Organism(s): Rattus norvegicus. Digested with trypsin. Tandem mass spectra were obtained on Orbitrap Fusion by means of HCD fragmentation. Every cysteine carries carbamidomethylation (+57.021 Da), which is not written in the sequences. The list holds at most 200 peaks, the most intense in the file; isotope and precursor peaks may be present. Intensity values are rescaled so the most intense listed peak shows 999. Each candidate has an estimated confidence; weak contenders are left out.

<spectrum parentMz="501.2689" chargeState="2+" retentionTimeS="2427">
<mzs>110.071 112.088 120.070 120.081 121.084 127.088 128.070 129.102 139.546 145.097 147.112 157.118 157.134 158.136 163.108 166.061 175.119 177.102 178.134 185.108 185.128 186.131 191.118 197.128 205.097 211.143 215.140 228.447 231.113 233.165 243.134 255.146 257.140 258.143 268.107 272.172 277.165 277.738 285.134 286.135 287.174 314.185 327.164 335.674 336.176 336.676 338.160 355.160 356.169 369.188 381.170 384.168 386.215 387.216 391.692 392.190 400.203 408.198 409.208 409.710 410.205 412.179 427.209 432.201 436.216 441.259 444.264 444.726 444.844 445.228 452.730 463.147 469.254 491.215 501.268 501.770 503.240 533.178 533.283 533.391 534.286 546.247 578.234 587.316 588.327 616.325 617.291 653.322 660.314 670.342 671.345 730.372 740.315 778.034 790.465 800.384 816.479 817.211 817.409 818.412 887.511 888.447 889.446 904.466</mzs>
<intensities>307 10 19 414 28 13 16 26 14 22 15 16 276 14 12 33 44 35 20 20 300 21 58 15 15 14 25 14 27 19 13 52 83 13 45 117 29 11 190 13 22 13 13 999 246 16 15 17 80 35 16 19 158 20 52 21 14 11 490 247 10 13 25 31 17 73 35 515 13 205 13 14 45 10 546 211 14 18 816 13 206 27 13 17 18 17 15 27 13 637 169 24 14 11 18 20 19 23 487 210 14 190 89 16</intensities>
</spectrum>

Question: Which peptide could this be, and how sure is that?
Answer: IAFHFNPR
Est. probability: 99%

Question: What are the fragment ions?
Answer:
110.071: Imm-H
112.088: Imm-R-NH3
120.081: Imm-F
121.084: Imm-F isotope
157.134: a(2)
158.136: a(2) isotope
175.119: y(1)
185.128: b(2)
186.131: b(2) isotope
255.146: y(2)-NH3
257.140: internal FH-CO
258.143: internal FH-CO isotope
272.172: y(2)
285.134: internal FH
286.135: internal FH isotope
314.185: b(3)-H2O
327.164: y(5)-NH3++
335.674: y(5)++
336.176: y(5)++ isotope
336.676: y(5)++ 2nd isotope
356.169: internal AFH
369.188: y(3)-NH3
386.215: y(3)
387.216: y(3) isotope
409.208: y(6)++
409.710: y(6)++ isotope
432.201: internal FHF
436.216: y(7)-NH3++
441.259: a(4)
444.726: y(7)++
445.228: y(7)++ isotope
469.254: b(4)
501.268: prec++
501.770: prec++ isotope
503.240: internal AFHF
533.283: y(4)
534.286: y(4) isotope
546.247: internal FHFN
588.327: a(5)
616.325: b(5)
670.342: y(5)
671.345: y(5) isotope
730.372: b(6)
800.384: y(6)-NH3
817.409: y(6)
818.412: y(6) isotope
888.447: y(7)
889.446: y(7) isotope